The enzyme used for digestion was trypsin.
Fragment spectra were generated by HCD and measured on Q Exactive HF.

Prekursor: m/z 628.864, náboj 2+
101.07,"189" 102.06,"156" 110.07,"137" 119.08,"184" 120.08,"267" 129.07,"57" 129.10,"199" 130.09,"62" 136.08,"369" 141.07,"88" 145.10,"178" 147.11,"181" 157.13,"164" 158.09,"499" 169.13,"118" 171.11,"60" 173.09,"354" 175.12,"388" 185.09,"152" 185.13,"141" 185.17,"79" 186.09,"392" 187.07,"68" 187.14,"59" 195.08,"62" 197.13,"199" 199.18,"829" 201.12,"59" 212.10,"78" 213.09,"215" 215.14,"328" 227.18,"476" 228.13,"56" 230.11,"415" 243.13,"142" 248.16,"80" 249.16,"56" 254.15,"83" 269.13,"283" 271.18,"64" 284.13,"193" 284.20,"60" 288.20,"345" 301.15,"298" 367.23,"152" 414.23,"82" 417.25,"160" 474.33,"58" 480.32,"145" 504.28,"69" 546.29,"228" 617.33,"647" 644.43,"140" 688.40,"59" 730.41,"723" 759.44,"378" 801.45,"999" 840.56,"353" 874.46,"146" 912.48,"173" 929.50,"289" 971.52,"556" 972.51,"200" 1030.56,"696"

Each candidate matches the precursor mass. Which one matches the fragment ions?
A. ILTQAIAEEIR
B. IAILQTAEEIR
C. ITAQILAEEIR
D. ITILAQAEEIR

A - ILTQAIAEEIR. The number of matched b and y ions is 10 for A, 6 for B, 8 for C and 7 for D.

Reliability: 0.99
Peak annotations: 101.07 -> imm(Q); 102.06 -> imm(E); 157.13 -> AI-CO internal; 158.09 -> y1-NH3; 175.12 -> y1; 185.13 -> AI internal; 187.14 -> LT-CO internal; 197.13 -> LT-H2O internal; 199.18 -> a2; 212.10 -> TQ-H2O internal; 215.14 -> LT internal; 227.18 -> b2; 230.11 -> TQ internal; 243.13 -> EI internal; 271.18 -> y2-NH3; 288.20 -> y2; 301.15 -> TQA internal; 414.23 -> LTQA internal; 417.25 -> y3; 546.29 -> y4; 617.33 -> y5; 730.41 -> y6; 801.45 -> y7; 912.48 -> y8-NH3; 929.50 -> y8; 1030.56 -> y9
Likely interfering peptide: TAIPDAAIESIR (2+), giving 173.09 -> b2; 504.28 -> y4; 688.40 -> y6; 759.44 -> y7; 874.46 -> y8; 971.52 -> y9